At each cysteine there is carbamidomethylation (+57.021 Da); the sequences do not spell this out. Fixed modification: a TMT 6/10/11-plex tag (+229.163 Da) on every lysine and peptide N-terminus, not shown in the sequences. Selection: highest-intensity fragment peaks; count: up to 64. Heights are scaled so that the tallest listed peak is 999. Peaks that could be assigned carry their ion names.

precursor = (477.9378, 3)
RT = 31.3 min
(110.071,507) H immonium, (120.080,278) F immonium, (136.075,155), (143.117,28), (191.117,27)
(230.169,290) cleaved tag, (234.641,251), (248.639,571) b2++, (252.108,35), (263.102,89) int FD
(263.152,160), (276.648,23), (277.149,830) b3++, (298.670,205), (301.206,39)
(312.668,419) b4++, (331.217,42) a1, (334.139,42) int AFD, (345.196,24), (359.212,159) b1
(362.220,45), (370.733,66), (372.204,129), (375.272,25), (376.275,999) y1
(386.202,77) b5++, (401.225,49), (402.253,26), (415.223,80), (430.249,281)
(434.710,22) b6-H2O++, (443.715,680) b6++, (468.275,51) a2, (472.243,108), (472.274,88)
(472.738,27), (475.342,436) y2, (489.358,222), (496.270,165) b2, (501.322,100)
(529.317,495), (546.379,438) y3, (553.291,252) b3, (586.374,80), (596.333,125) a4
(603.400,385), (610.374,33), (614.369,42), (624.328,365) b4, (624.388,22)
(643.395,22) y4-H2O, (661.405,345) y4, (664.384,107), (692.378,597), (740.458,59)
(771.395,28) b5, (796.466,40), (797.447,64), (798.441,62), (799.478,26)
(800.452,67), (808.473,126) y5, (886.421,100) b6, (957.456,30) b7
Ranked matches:
  EHGAFDAVK, probability 99%
Molecular formula: C59[13C]8H104N14[15N]2O18 | Calculated monoisotopic mass: 1430.7924 Da | Precursor error: -0.5 ppm | Bond coverage: 8 of 8 | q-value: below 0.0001 | Protein: C-1-tetrahydrofolate synthase, cytoplasmic (MTHFD1, A0ABI8A560) | Neutral mass: 1430.792 Da | Stretches of unproven order: none

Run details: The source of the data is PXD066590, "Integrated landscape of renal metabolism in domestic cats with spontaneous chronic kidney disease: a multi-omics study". The sample comes from Felis catus. Conditions of this sample: material: kidney cortex. Enzyme used for proteolysis: trypsin. The data come from Orbitrap Fusion Lumos.